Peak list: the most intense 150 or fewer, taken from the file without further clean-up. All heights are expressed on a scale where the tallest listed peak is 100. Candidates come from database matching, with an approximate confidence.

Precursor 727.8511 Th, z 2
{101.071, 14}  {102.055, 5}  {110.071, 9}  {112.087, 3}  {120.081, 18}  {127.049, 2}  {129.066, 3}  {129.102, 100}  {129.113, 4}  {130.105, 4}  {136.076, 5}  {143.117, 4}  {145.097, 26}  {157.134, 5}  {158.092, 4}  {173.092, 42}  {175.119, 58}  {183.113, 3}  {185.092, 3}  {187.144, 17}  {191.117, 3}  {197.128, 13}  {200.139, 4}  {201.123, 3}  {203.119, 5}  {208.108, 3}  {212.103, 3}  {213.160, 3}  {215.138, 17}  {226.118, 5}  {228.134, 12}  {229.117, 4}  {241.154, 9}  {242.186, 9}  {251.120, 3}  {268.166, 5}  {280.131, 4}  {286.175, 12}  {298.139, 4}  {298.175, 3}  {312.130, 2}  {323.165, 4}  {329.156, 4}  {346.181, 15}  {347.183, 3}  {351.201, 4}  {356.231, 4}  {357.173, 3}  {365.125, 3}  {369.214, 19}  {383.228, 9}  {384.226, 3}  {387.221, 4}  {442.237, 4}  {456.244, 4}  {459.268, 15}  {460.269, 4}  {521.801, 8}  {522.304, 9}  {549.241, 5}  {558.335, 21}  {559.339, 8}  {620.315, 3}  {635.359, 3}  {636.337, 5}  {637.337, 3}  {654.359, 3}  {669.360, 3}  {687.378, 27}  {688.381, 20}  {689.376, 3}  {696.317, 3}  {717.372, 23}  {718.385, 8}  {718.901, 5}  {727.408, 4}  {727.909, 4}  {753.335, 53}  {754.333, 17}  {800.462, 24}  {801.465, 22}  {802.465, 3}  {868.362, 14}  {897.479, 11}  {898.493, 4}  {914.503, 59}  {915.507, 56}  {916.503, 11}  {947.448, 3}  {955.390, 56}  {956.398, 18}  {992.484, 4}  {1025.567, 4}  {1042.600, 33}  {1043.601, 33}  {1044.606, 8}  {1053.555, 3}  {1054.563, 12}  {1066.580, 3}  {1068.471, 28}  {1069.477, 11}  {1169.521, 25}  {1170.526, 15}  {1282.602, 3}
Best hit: TALTLSDGFC(+57.02)VDR 99%
Modified residues: carbamidomethylation on C10; Calculated monoisotopic mass: 1453.6871 Da; Error: +0.4 ppm; Intensity explained: 36%; Bond coverage: 9 of 12; From protein: Sugar or nucleoside kinase, ribokinase family (SAMN04488557_3236, A0A1I7NSD7); Location: 185-197; Measured neutral mass: 1453.688 Da
Peak assignments:
112.09: imm. R-NH3
120.08: imm. F
129.11: imm. R
145.10: a2
158.09: y1-NH3
173.09: b2
175.12: y1
268.17: b3-H2O
286.18: b3
365.13: int GFC(+57.02)
369.21: b4-H2O
387.22: b4
549.24: y4
696.32: y5
753.34: y6
754.33: y6 13C
868.36: y7
955.39: y8
956.40: y8 13C
1068.47: y9
1069.48: y9 13C
1169.52: y10
1170.53: y10 13C
1282.60: y11

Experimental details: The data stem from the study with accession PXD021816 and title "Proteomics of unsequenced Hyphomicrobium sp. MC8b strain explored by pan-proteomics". The sample derives from Hyphomicrobium sp. MC8b. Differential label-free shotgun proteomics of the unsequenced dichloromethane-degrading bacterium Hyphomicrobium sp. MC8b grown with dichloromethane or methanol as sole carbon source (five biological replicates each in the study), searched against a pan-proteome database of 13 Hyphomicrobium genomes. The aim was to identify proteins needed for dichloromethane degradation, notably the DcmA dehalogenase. Recorded for this sample: strain: MC8b; material: cells; medium: mineral minimal medium; time: exponential phase; genome: PRJEB40967. Digested with trypsin. Acquisition was done on Q Exactive HF.